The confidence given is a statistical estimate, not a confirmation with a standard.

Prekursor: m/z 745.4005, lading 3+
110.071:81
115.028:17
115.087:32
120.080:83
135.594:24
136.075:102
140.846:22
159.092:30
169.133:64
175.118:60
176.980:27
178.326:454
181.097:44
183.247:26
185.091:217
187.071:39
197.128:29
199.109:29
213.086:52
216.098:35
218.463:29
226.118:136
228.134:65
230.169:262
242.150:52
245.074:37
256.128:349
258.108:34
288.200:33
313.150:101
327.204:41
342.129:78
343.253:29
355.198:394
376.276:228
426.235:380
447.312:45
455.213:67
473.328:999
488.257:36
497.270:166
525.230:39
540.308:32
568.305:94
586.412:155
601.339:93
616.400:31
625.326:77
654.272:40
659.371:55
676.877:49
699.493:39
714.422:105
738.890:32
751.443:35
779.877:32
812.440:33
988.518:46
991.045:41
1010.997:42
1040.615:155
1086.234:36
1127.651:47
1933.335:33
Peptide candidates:
- (+42.01)-AAAVAAAGAGEPQSPDELLPK(+229.16) (confidence 0.99)
Formula: C95[13C]4H161N24[15N]O33 | Mass error: +0.2 ppm | Backbone bonds with an ion: 14 of 20 | Source protein: Mitochondrial import receptor subunit TOM22 homolog (TOMM22, Q9NS69)
Peak annotations: 185.091 [b2], 187.071 [internal GE], 213.086 [internal PD], 216.098 [internal QS], 226.118 [internal PQ], 228.134 [a3], 230.169 [tag ion], 242.150 [internal AAV], 245.074 [internal DE], 256.128 [b3], 258.108 [internal AGE], 313.150 [internal PQS], 327.204 [a4], 342.129 [internal PDE], 355.198 [b4], 376.276 [y1], 426.235 [b5], 455.213 [internal PDEL], 473.328 [y2], 497.270 [b6], 525.230 [internal PQSPD], 568.305 [b7], 586.412 [y3], 625.326 [b8], 654.272 [internal PQSPDE], 676.877 [y10^2], 699.493 [y4], 1040.615 [y7], 1127.651 [y8]

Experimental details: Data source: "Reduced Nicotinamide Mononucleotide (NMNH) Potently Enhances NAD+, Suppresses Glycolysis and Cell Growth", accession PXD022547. Sample: Homo sapiens. Peptides were generated by digestion with trypsin. For these measurements the instrument was Orbitrap Fusion Lumos and fragmentation was done by HCD.